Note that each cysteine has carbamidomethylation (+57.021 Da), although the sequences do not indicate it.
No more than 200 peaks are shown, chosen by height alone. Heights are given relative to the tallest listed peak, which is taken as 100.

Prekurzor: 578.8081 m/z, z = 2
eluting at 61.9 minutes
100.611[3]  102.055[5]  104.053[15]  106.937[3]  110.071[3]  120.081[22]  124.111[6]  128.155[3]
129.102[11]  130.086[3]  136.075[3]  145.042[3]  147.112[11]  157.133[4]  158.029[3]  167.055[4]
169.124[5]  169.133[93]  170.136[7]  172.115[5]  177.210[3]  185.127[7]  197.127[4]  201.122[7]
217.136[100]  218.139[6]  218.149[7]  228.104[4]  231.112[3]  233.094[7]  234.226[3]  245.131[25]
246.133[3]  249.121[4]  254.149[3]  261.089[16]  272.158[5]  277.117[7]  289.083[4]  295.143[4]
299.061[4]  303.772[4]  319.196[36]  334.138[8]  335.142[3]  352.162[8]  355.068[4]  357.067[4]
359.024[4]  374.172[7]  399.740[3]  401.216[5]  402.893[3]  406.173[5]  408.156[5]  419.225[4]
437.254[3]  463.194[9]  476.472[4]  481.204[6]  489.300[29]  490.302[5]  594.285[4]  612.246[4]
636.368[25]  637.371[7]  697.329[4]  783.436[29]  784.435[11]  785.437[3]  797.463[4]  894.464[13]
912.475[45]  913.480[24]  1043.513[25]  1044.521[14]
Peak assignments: 147.112 -> y1, 218.149 -> y2, 319.196 -> y3, 489.300 -> y5, 636.368 -> y6, 783.436 -> y7, 912.475 -> y8, 1043.513 -> y9, 245.131 -> b2, 374.172 -> b3, 129.102 -> y1-H2O, 130.086 -> y1-NH3, 201.122 -> y2-NH3, 894.464 -> y8-H2O, 217.136 -> a2, 233.094 -> internal ME-CO, 249.121 -> internal EF-CO, 254.149 -> internal GIT-H2O, 261.089 -> internal ME, 272.158 -> internal GIT, 277.117 -> internal EF, 295.143 -> internal FF, 352.162 -> internal FFG, 408.156 -> internal MEF, 419.225 -> internal FGIT, 481.204 -> internal EFFG, 102.055 -> imm. E, 104.053 -> imm. M, 120.081 -> imm. F, 218.139 -> a2+i, 246.133 -> b2+i, 490.302 -> y5+i, 637.371 -> y6+i, 784.435 -> y7+i, 785.437 -> y7+2i, 913.480 -> y8+i, 1044.521 -> y9+i
Call: IMEFFGITAK
P(correct): 99%
Mods: none; Chemical formula: C55H85N11O14S; Calculated mass: 1155.5998 Da; Error: +1.6 ppm; Share of listed intensity explained: 69%; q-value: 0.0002; Source protein: Protein disulfide-isomerase (LOC116295368, A0A6P8I2E5); Location: 297-306; Order taken from the database: G6-I7

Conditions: The biological material was derived from Actinia fragacea. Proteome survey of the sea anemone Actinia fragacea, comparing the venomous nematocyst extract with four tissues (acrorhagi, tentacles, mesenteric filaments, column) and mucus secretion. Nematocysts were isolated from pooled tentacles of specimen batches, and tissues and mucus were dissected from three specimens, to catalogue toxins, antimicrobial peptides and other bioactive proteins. Experimental condition: extract: SDT buffer protein extract, trypsin digest. Protein cleavage by trypsin. Instrument for these spectra: Q Exactive HF.